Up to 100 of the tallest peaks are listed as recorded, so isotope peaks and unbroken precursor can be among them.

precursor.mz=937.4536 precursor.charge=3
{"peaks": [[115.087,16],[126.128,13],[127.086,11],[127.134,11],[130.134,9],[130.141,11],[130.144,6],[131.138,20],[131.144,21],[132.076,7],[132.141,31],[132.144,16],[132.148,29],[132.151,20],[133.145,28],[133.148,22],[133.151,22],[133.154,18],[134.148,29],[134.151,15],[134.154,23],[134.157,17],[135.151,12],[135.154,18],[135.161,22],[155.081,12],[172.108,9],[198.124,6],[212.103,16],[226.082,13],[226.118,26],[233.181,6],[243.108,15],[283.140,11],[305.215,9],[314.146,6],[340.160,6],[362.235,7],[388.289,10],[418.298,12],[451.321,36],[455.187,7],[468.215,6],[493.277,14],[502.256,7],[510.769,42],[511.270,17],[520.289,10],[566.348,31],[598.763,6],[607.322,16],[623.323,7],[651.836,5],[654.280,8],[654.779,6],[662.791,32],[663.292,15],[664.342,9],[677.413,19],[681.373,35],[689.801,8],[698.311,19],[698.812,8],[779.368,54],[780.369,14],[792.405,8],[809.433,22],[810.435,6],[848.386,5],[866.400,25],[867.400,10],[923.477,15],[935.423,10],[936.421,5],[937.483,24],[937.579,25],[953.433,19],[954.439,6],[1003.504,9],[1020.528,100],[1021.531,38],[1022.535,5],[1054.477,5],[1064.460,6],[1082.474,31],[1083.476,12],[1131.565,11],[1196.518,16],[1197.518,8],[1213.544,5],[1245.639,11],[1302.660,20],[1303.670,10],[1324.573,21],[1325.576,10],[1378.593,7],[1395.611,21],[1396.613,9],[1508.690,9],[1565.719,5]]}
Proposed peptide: (tmtpro)-GMNGDSSENQALGPQPNQDDK(tmtpro)
Probability: 99%
Monoisotopic mass: 2809.3434 Da; Backbone bonds with an ion: 19 of 20; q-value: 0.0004; Protein: Beta/gamma crystallin domain-containing protein 1 (CRYBG1, Q9Y4K1); Neutral mass: 2809.339 Da; Order not shown by the fragments: P14-Q15
Assignments:
tag reporter 126.128
int. GP-CO 127.086
tag reporter 127.134
tag reporter 130.134
tag reporter 130.141
tag reporter 130.144
tag reporter 131.138
tag reporter 131.144
tag reporter 132.141
tag reporter 132.144
tag reporter 132.148
tag reporter 132.151
tag reporter 133.145
tag reporter 133.148
tag reporter 133.151
tag reporter 133.154
tag reporter 134.148
tag reporter 134.151
tag reporter 134.154
tag reporter 134.157
tag reporter 135.151
tag reporter 135.154
tag reporter 135.161
int. GP 155.081
int. PQ-CO 198.124
int. PN 212.103
int. PQ 226.118
int. NQ 243.108
int. GPQ 283.140
whole tag 305.215
int. NQA 314.146
int. QPN 340.160
b1 362.235
y1 451.321
int. PNQD 455.187
b2 493.277
y6-NH3++ 502.256
y6++ 510.769
y6++ 13C 511.270
y2 566.348
b3 607.322
y8++ 623.323
y9++ 651.836
b4 664.342
y3 681.373
b5 779.368
b5 13C 780.369
y4-NH3 792.405
y4 809.433
y4 13C 810.435
b6-H2O 848.386
b6 866.400
b6 13C 867.400
y5 923.477
b7-H2O 935.423
b7-H2O 13C 936.421
b7 953.433
b7 13C 954.439
y6-NH3 1003.504
y6 1020.528
y6 13C 1021.531
y6 13C2 1022.535
a8 1054.477
b8-H2O 1064.460
b8 1082.474
b8 13C 1083.476
y7-NH3 1131.565
b9 1196.518
b9 13C 1197.518
y8 1245.639
y9 1302.660
y9 13C 1303.670
b10 1324.573
b10 13C 1325.576
b11-NH3 1378.593
b11 1395.611
b11 13C 1396.613
b12 1508.690
b13 1565.719

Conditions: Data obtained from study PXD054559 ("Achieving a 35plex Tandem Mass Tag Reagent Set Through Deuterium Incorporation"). The sample originates from Homo sapiens. Experimental condition: material: cells. Proteins were subjected to digestion with trypsin. Note that fragmentation was by HCD.